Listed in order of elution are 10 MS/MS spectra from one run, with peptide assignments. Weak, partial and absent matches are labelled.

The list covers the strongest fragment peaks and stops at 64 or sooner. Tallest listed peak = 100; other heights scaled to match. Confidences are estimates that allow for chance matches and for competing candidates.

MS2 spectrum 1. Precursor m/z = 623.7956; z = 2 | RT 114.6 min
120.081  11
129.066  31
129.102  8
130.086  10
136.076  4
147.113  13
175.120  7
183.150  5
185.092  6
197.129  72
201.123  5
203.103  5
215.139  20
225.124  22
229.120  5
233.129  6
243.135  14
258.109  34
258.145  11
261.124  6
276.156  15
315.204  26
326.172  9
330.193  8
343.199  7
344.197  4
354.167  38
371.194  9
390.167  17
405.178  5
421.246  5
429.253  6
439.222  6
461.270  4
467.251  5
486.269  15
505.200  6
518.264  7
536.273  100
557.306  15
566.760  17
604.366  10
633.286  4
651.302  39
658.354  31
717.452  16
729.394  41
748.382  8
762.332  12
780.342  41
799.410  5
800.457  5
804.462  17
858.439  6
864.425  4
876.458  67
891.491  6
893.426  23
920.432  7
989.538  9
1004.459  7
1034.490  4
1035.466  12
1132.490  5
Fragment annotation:
ion	m/z
y1	147.113
y2	276.156
y3	439.222
y4	536.273
y5	651.302
y6	780.342
y7	893.426
y8	1004.459
b2	243.135
b3	354.167
b4	467.251
y1-H2O	129.102
y1-NH3	130.086
y2-H2O	258.145
y4-H2O	518.264
y5-H2O	633.286
y6-H2O	762.332
b2-H2O	225.124
a2	215.139
a3	326.172
PYE internal	390.167
immonium Y	136.076
Interpretation: EIE[Dehydrated]LEDPYEK (0.90)
Backbone bonds with an ion: 8 of 9
Source protein: Chaperonin GroEL 2 (groEL2, P9WPE7)
Species: Mycobacterium tuberculosis
Residues whose order the peaks leave open: E1-I2

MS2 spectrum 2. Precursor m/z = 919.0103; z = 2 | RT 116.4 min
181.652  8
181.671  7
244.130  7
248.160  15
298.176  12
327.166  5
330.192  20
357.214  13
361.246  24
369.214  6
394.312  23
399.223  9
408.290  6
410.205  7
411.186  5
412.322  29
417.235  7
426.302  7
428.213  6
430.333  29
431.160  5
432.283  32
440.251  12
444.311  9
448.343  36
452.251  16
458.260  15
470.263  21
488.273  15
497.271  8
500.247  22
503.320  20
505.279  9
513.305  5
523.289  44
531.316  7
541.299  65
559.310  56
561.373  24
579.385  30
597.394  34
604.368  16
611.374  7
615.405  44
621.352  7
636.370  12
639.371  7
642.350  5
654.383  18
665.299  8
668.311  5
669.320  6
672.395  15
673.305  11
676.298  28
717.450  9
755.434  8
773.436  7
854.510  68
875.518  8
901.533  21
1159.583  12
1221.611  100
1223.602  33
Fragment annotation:
ion	m/z
b5	513.305
b6	642.350
b7	755.434
Interpretation: ITARAEIAQQLDALQVP (0.35)

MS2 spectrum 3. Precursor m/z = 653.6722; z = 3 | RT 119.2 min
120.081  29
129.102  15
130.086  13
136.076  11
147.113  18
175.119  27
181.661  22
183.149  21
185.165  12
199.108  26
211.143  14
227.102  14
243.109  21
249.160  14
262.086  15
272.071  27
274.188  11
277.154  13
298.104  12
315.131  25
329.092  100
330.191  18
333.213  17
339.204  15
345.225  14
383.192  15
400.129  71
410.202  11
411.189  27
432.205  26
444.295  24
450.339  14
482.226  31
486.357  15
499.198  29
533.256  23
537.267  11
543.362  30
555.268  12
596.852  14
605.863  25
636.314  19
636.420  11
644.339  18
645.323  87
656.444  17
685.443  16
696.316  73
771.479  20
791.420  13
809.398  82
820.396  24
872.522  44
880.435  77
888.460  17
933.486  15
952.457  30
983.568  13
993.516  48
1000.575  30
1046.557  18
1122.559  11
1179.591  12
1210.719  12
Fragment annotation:
ion	m/z
y1	175.119
y2	274.188
y3	345.225
y4	444.295
y5	543.362
y6	656.444
y7	771.479
y8	872.522
y9	1000.575
y11	1210.719
y11²⁺	605.863
b3	272.071
b4	329.092
b5	400.129
b6	499.198
y11-H2O²⁺	596.852
PIQ internal	339.204
immonium Y	136.076
Interpretation: C[Pyro-carbamidomethyl]AGGAVYSPIQTDLVVAVR (0.70)

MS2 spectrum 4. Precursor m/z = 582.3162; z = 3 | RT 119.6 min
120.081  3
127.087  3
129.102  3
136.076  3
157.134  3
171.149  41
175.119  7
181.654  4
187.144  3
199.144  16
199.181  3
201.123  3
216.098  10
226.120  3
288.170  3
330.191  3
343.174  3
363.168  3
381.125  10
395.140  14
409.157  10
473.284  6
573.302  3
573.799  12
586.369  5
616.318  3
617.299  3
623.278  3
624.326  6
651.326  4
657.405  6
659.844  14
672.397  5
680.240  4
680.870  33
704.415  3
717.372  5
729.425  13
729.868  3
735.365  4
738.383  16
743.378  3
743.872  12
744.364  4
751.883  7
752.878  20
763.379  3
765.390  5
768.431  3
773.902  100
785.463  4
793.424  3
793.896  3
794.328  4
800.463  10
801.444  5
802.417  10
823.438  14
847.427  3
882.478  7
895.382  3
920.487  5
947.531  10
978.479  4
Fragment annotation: none
Interpretation: none found

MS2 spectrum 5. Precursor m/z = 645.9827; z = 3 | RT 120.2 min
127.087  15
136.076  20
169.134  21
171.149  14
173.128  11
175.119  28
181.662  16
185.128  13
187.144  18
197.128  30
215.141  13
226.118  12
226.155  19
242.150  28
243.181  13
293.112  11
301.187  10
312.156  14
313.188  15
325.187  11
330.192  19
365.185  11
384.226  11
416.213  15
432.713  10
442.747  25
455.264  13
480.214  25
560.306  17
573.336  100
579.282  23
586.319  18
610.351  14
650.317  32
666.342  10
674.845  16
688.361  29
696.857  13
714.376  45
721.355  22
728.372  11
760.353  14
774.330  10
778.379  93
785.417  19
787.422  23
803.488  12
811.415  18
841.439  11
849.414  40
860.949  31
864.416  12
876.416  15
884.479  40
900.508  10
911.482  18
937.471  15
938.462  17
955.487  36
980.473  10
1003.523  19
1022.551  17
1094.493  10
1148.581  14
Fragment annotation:
ion	m/z
y3	365.185
y4	480.214
y5	579.282
y6	650.317
y7	721.355
y8	778.379
y9	849.414
y11	1094.493
b3	242.150
b4	313.188
b5	384.226
b6	455.264
b10	841.439
b11	955.487
y3-CH4SO	301.187
y4-CH4SO	416.213
y6-CH4SO	586.319
y8-CH4SO	714.376
y9-CH4SO	785.417
b11-H2O	937.471
b11-NH3	938.462
Interpretation: AGLAAADTGLNMAGAAVDM[Oxidation]AK with an M+1 precursor (0.99)
Backbone bonds with an ion: 13 of 20
Source protein: Uncharacterized protein (Rv0756c, P71813)
Species: Mycobacterium tuberculosis
Residues whose order the peaks leave open: A1-L3, D7-L10, M19-K21

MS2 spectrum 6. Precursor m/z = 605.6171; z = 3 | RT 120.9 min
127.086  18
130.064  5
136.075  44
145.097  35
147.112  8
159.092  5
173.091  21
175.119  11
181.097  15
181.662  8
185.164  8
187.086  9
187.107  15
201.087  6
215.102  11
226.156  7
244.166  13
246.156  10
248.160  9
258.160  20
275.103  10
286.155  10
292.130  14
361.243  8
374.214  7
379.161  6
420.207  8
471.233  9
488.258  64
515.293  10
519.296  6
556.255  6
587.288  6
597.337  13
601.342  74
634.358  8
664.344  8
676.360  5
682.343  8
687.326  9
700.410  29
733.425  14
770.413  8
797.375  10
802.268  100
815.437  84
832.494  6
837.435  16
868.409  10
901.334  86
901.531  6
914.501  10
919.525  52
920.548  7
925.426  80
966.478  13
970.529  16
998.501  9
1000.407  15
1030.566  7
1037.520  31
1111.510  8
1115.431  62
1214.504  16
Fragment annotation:
ion	m/z
y1	175.119
y2	246.156
y3	374.214
y4	488.258
y5	601.342
y6	700.410
y7	815.437
y8	914.501
b6	802.268
b7	901.334
b8	1000.407
b9	1115.431
b10	1214.504
y4-NH3	471.233
DV-CO internal	187.107
DV internal	215.102
Interpretation: C[Pyro-carbamidomethyl]EREEDVVDVINQAR (0.70)

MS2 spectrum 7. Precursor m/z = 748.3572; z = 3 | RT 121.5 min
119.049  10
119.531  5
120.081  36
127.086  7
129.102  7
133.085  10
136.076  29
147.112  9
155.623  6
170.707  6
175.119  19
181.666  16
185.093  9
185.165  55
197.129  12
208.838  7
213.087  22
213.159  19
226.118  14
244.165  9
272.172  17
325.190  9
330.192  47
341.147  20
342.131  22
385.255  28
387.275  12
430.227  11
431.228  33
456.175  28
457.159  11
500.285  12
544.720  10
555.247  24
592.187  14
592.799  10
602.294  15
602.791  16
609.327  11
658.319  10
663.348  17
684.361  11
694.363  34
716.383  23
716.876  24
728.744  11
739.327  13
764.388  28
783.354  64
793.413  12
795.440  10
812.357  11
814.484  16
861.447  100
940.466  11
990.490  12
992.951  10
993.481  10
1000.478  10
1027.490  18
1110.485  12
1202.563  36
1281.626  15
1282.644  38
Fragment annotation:
ion	m/z
y1	175.119
y2	272.172
y3	385.255
y4	500.285
y5	663.348
y6	764.388
y7	861.447
y7²⁺	431.228
y8	990.490
y10	1202.563
y18²⁺	992.951
PAG internal	226.118
PAGD internal	341.147
PDE internal	342.131
PAGDD internal	456.175
DPDE internal	457.159
immonium Y	136.076
Interpretation: GSIPAGDDVLDPDEPTYDLPR with an M+1 precursor (0.99)
Backbone bonds with an ion: 10 of 20
Source protein: DNA-binding protein Rv2175c (Rv2175c, O53509)
Species: Mycobacterium tuberculosis
Residues whose order the peaks leave open: G1-I3, P4-D11, P12-D13

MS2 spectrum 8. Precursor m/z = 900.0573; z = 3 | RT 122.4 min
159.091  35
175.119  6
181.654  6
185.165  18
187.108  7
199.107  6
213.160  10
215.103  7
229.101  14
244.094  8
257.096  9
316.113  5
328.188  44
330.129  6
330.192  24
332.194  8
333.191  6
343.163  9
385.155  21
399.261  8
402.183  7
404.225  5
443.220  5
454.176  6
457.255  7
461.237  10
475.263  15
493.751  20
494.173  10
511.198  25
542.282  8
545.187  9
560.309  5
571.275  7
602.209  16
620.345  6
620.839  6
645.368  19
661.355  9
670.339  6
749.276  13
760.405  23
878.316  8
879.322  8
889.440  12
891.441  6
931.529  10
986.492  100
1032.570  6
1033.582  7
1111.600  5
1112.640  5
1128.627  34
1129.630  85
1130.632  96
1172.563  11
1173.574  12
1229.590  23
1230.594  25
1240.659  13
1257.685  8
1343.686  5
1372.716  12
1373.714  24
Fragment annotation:
ion	m/z
y1	175.119
y3	333.191
y4	404.225
y5	475.263
y7	645.368
y8	760.405
y9	889.440
y10	986.492
y10²⁺	493.751
y11	1172.563
y12	1229.590
b2	257.096
b3	385.155
b4	545.187
b5	602.209
b6	749.276
b7	878.316
y5-H2O	457.255
a2	229.101
DEA internal	316.113
IQC[Carbamidomethyl] internal	402.183
C[Carbamidomethyl]GFE internal	494.173
immonium W	159.091
b7 iso1	879.322
y11 iso1	1173.574
y12 iso1	1230.594
Interpretation: C[Pyro-carbamidomethyl]IQC[Carbamidomethyl]GFEYDEALGWPEDGIAAGTR (0.75)

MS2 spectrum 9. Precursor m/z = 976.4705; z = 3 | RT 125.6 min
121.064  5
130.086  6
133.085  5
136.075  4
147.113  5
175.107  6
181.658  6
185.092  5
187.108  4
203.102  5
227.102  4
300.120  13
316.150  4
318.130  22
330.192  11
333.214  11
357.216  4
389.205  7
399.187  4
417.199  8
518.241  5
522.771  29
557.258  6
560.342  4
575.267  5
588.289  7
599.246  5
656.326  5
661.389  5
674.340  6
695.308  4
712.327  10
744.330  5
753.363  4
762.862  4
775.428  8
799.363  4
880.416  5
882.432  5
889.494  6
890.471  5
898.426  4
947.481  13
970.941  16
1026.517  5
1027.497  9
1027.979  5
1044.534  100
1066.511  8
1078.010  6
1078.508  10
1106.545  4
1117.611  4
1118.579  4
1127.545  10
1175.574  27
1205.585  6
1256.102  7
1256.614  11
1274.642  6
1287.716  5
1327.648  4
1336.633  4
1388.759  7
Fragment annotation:
ion	m/z
y1	147.113
y3	333.214
y5	560.342
y6	661.389
y7	775.428
y9	947.481
y10	1044.534
y10²⁺	522.771
y11	1175.574
y11²⁺	588.289
y12	1274.642
y18²⁺	970.941
y20²⁺	1078.010
y21²⁺	1127.545
y23²⁺	1205.585
y24²⁺	1256.102
b2	203.102
b3	318.130
b4	417.199
b5	518.241
b6	575.267
b7	674.340
y1-NH3	130.086
y10-H2O	1026.517
b2-H2O	185.092
b3-H2O	300.120
b4-H2O	399.187
b6-H2O	557.258
b7-H2O	656.326
a2	175.107
a4	389.205
SV internal	187.108
TDV internal	316.150
VTGV internal	357.216
PGDNTN internal	599.246
y20²⁺ iso1	1078.508
y24²⁺ iso1	1256.614
Interpretation: TTDVTGVVTLPEGTEMVMPGDNTNISVK, carrying a sodium ion in place of a proton (+21.982 Da) at an undetermined site (0.90)
Source protein: Elongation factor Tu (tuf, P9WNN1)
Species: Mycobacterium tuberculosis

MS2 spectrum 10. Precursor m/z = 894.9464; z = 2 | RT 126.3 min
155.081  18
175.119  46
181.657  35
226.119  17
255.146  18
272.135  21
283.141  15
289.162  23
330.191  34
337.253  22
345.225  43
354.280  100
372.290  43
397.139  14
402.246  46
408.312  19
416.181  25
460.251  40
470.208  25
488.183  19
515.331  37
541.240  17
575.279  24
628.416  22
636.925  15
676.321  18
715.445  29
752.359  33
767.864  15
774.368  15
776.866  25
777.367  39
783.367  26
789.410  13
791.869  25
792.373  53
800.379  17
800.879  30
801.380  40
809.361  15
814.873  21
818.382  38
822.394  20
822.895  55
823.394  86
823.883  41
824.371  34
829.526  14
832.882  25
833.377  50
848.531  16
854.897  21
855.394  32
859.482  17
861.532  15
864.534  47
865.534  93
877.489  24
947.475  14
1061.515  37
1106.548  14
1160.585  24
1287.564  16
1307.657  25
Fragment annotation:
ion	m/z
y1	175.119
y3	345.225
y4	460.251
y5	575.279
y6	676.321
y7	789.410
y9	947.475
y10	1061.515
y11	1160.585
y12	1307.657
b2	155.081
b4	283.141
a4	255.146
Interpretation: GPGAAQFVNSALTN[Deamidated]DLGR (0.98)
Backbone bonds with an ion: 12 of 17
Source protein: Aminomethyltransferase (gcvT, P9WN51)
Species: Mycobacterium tuberculosis
Residues whose order the peaks leave open: G1-P2, G3-A4, A5-Q6, S10-A11, L16-G17

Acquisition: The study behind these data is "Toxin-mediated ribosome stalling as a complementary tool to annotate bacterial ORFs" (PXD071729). The origin of the sample is Mycobacterium tuberculosis H37Rv. Enzyme used for proteolysis: trypsin. Tandem mass spectra were obtained on Orbitrap Eclipse.